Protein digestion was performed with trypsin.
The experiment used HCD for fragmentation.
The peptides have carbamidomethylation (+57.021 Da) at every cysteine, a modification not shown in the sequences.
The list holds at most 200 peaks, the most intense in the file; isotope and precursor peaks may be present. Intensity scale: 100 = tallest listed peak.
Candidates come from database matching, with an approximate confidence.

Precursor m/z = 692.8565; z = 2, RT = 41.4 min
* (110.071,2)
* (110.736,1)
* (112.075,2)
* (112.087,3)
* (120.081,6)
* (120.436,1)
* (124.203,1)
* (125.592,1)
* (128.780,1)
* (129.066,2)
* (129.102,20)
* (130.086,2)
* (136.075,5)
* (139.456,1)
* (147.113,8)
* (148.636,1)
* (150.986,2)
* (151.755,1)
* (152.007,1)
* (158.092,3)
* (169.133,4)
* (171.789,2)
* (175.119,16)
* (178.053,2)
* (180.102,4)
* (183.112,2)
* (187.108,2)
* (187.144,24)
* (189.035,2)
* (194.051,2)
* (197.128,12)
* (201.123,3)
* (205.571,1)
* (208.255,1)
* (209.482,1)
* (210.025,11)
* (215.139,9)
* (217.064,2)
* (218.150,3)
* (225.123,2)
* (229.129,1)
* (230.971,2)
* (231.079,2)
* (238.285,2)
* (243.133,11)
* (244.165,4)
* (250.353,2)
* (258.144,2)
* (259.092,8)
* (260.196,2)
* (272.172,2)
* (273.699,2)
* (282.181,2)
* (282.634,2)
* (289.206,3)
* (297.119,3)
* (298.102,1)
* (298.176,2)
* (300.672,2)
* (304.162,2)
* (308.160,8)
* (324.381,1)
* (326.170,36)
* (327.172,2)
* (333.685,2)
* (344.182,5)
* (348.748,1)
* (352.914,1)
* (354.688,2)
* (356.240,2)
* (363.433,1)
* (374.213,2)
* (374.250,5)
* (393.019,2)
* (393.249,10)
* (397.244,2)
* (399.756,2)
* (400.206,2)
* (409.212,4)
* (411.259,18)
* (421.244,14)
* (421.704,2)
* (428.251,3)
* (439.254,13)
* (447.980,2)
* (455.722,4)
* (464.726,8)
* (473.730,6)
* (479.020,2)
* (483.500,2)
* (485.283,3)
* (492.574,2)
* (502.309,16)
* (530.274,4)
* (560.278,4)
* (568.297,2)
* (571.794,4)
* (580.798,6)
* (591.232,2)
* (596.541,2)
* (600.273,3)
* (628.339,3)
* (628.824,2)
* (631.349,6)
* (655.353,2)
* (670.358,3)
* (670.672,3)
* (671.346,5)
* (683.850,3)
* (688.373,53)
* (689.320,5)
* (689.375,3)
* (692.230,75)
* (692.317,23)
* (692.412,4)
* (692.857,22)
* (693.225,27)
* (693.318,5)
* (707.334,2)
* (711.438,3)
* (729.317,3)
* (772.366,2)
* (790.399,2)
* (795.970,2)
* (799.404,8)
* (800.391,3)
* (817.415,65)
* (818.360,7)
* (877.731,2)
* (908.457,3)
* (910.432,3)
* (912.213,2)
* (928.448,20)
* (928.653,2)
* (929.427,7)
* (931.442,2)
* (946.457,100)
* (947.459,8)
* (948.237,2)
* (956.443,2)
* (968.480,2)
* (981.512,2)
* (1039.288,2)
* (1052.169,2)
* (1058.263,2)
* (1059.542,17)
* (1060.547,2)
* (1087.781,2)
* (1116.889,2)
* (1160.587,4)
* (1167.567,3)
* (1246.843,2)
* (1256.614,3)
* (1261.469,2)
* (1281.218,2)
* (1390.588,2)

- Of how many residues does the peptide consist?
  Peptide length = 12 residues.

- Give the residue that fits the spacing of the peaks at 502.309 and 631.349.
  A difference of 129.040 is observed; it matches glutamate (E), residue mass 129.043.

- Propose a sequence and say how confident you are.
  [-17.0265]-QITIEEGEQRAK [99%]

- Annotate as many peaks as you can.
  147.113: y1 | 218.150: y2 | 374.250: y3 | 502.309: y4 | 631.349: y5 | 688.373: y6 | 817.415: y7 | 409.212: y7^2 | 946.457: y8 | 473.730: y8^2 | 1059.542: y9 | 530.274: y9^2 | 1160.587: y10 | 580.798: y10^2 | 225.123: b2 | 326.170: b3 | 439.254: b4 | 568.297: b5 | 1167.567: b10 | 129.102: y1-H2O | 130.086: y1-NH3 | 201.123: y2-NH3 | 356.240: y3-H2O | 485.283: y4-NH3 | 670.358: y6-H2O | 671.346: y6-NH3 | 799.404: y7-H2O | 800.391: y7-NH3 | 400.206: y7-H2O^2 | 928.448: y8-H2O | 929.427: y8-NH3 | 464.726: y8-H2O^2 | 571.794: y10-H2O^2 | 628.339: y11-H2O^2 | 628.824: y11-NH3^2 | 308.160: b3-H2O | 421.244: b4-H2O | 197.128: a2 | 298.176: a3 | 411.259: a4 | 683.850: p-H2O^2 | 692.857: p^2 | 187.144: internal-IT-CO | 215.139: internal-IT | 243.133: internal-IE | 259.092: internal-EE | 344.182: internal-TIE | 112.087: imm(R-NH3) | 327.172: b3 13C | 689.375: y6 13C | 947.459: y8 13C | 1060.547: y9 13C

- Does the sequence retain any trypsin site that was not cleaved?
  1, on the C-terminal side of R10.

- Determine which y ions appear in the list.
  y1, y2, y3, y4, y5, y6, y7, y8, y9 and y10.

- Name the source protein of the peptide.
  Ras-related protein Rab-6B (RAB6B, Q9NRW1), residues 135 to 146.